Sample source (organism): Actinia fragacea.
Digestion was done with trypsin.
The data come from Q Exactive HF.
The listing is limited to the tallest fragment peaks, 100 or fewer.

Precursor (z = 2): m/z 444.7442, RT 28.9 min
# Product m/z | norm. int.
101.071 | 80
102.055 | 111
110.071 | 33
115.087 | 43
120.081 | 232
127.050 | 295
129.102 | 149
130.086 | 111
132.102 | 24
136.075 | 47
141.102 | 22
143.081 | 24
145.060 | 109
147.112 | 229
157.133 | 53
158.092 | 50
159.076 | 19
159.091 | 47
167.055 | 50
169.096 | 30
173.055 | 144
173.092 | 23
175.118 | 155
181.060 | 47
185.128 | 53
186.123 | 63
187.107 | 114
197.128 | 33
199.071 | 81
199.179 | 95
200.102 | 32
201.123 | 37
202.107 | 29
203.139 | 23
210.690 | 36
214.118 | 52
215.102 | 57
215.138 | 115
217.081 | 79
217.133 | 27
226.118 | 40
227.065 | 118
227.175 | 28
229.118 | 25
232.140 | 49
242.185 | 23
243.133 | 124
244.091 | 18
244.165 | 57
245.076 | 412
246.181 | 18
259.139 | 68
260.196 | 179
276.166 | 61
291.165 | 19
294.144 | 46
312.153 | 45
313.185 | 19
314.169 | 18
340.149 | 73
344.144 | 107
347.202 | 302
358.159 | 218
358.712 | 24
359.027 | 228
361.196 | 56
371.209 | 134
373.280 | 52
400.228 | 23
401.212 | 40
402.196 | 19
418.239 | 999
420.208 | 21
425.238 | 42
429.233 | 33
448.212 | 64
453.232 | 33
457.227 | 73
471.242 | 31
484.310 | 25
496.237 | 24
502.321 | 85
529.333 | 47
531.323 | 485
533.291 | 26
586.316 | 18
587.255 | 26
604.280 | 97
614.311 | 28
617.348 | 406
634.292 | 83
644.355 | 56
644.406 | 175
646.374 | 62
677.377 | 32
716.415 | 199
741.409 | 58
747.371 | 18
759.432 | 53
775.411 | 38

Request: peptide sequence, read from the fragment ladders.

The 2+ precursor ion, m/z 444.7442, has neutral mass 887.474 Da.

y series, reading in from the C-terminus, initial value water plus a proton (19.018):
y1 175.118: +156.100 = R
y2 276.166: +101.048 = T
y3 347.202: +71.036 = A
y4 418.239: +71.037 = A
y5 531.323: +113.084 = L/I
y6 644.406: +113.083 = L/I
y7 759.432: +115.026 = D
MH+ exceeds the last y ion by 129.05, corresponding to E

Series: b; read from: N-terminus; start: a proton (1.007):
b2 245.076: +244.069 = maybe D + E, or M(+15.99) + P; order not shown
b3 358.159: +113.083 = L/I
b4 471.242: +113.083 = L/I

So the match is EDLLAATR, and its mass works out to 887.471 Da. The mass differences alone cannot distinguish L from I.

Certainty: very strong, 99%
Annotated peaks:
mz,ion
175.118,y1 +R
276.166,y2 +T
347.202,y3 +A
418.239,y4 +A
531.323,y5 +L
644.406,y6 +L
759.432,y7 +D
245.076,b2 +ED
358.159,b3 +L
471.242,b4 +L
158.092,y1-NH3
259.139,y2-NH3
400.228,y4-H2O
401.212,y4-NH3
227.065,b2-H2O
340.149,b3-H2O
453.232,b4-H2O
102.055,a1
217.081,a2
115.087,int AA-CO
143.081,int AA
157.133,int LA-CO
173.092,int AT
185.128,int LA
199.179,int LL-CO
201.123,int DL-CO
227.175,int LL
229.118,int DL